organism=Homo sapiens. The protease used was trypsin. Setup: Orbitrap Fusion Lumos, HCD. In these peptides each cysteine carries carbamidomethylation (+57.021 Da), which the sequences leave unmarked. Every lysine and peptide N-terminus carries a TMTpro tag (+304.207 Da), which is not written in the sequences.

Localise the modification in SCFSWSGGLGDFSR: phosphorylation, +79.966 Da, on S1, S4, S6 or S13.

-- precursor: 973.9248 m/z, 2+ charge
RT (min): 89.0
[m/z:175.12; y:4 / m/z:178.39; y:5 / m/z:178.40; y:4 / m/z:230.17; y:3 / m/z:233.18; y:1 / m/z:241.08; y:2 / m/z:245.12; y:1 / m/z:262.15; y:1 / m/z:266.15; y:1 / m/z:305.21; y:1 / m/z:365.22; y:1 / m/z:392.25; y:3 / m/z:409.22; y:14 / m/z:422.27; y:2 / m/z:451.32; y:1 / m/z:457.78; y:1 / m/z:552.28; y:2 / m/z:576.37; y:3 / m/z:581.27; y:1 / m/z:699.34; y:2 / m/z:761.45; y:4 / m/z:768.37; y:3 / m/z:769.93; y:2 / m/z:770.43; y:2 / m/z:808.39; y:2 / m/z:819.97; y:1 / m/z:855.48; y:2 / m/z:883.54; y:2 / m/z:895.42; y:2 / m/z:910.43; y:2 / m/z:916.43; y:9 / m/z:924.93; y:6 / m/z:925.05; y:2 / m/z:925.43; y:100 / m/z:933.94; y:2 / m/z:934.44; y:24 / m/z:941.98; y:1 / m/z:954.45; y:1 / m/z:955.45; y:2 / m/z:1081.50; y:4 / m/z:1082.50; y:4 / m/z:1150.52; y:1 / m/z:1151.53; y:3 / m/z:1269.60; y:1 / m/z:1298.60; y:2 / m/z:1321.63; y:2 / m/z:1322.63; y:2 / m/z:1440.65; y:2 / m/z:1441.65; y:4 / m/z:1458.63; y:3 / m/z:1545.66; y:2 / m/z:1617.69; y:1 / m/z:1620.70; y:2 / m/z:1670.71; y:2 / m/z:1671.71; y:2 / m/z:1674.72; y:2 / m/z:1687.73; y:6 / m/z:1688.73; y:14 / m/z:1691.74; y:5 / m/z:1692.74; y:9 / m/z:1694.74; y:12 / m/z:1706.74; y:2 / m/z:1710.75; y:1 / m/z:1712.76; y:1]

It is S4, and not S6, that fits y9 at 895.42 and y10 at 1081.50. b1 at 392.25, b2 at 552.28 and b3 at 699.34 will fit S4 but will not fit S1. The signal assigned to y3 at 409.22, y9 at 895.42 and y10 at 1081.50 is compatible with S4 and not with S13. S4 is the site: SCFS(ph)WSGGLGDFSR.

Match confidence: secure, 99%
Fragment ions: {"175.12": "y1", "245.12": "y2-NH3", "262.15": "y2", "305.21": "tag ion", "392.25": "b1", "409.22": "y3", "552.28": "b2", "581.27": "y5", "699.34": "b3", "768.37": "b4-H3PO4", "808.39": "y8", "895.42": "y9", "924.93": "prec-H3PO4^2", "954.45": "b5-H3PO4", "955.45": "b5-H3PO4+i", "1081.50": "y10", "1082.50": "y10+i", "1150.52": "y11-H3PO4", "1440.65": "b11-H3PO4"}